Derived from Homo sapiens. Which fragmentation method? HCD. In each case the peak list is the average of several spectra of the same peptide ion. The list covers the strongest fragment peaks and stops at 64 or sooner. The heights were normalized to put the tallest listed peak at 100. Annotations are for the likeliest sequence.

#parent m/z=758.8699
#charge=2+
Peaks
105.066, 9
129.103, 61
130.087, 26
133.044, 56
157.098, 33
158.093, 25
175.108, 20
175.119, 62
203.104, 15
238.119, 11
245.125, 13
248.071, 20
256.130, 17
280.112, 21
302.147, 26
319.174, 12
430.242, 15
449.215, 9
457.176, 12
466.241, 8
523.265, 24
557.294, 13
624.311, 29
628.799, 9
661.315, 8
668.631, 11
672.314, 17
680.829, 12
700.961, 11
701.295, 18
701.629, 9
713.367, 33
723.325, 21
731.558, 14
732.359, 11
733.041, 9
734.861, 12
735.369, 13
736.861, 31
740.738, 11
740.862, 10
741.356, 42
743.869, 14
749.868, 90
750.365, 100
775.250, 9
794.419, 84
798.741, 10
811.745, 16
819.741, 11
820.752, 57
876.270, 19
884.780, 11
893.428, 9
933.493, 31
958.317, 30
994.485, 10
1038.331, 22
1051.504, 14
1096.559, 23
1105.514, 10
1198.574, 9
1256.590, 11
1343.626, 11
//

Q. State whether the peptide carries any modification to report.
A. Yes, modified as follows: carbamidomethylation on C4.

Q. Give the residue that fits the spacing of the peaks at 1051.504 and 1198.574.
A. The gap is 147.070, which matches phenylalanine (F), residue mass 147.068.

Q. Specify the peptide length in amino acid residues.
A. Residue count: 14.

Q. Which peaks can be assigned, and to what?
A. 175.119 = y1 +R; 319.174 = y3 +GS; 466.241 = y4 +F; 523.265 = y5 +G; 624.311 = y6 +T; 794.419 = y8 +GL; 557.294 = y10++ +YR; 680.829 = y12++ +SC(+57.02); 157.098 = b2 +GV; 723.325 = b6; 893.428 = b8 +GL; 994.485 = b9 +T; 1051.504 = b10 +G; 1198.574 = b11 +F; 158.093 = y1-NH3; 245.125 = y2-NH3; 302.147 = y3-NH3; 449.215 = y4-NH3; 933.493 = y9-NH3; 1096.559 = y10-NH3; 1256.590 = y11-NH3; 628.799 = y11-NH3++; 1343.626 = y12-NH3; 672.314 = y12-NH3++; 129.103 = a2; 749.868 = precursor-H2O++; 750.365 = precursor-NH3++; 248.071 = int. SC(+57.02); 133.044 = immonium C(cam)

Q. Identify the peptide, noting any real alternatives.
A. GVSC(+57.02)YRGLTGFGSR - 99%

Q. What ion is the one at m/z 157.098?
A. Ion b2 is the peak at m/z 157.098: the first 2 residues (GV), charge 1+.

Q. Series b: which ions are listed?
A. b2, b6, b8, b9, b10 and b11.